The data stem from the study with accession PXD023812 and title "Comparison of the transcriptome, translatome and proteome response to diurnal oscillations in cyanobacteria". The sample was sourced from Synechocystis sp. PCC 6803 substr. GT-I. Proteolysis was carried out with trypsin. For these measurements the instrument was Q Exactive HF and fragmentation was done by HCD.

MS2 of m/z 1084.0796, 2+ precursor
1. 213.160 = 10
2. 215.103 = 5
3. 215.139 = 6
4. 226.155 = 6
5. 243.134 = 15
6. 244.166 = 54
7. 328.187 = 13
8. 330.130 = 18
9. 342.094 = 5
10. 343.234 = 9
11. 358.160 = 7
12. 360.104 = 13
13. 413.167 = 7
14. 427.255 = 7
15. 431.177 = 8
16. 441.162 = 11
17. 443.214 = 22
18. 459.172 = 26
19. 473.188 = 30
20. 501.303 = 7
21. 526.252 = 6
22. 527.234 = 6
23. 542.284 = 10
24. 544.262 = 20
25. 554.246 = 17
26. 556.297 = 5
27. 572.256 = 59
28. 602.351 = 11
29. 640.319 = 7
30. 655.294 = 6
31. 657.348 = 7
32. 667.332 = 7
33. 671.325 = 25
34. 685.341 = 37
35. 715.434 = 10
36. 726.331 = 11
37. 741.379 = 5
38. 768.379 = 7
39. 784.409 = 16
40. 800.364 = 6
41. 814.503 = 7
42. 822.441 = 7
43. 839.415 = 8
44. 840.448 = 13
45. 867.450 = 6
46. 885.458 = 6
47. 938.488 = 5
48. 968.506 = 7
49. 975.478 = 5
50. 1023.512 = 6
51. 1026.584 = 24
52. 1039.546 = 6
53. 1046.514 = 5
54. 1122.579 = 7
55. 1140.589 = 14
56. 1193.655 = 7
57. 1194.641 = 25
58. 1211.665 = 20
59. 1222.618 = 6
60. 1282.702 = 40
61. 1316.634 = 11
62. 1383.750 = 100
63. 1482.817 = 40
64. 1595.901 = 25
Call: IEDDVLVTAQGPDVLTSAVPK (prob. 99%)
PTMs: none; Error: +1.2 ppm; Cleavages seen: 15 of 20; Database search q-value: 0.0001; Stretches of unproven order: I1-E2, Q10-G11, P12-D13, S17-A18, P20-K21
Explained peaks:
  213.160 internal-VL
  215.103 internal-DV
  215.139 a2
  226.155 y2-H2O
  243.134 b2
  244.166 y2
  328.187 internal-DVL
  330.130 internal-DDV
  342.094 internal-EDD-H2O
  343.234 y3
  358.160 b3
  360.104 internal-EDD
  427.255 internal-DVLV
  443.214 internal-DDVL
  459.172 internal-EDDV
  473.188 b4
  501.303 y5
  544.262 a5
  554.246 b5-H2O
  572.256 b5
  602.351 y6
  657.348 a6
  667.332 b6-H2O
  685.341 b6
  715.434 y7
  784.409 b7
  814.503 y8
  867.450 b8-H2O
  885.458 b8
  938.488 b9-H2O
  1026.584 y10
  1193.655 y12-H2O
  1194.641 y12-NH3
  1211.665 y12
  1282.702 y13
  1383.750 y14
  1482.817 y15
  1595.901 y16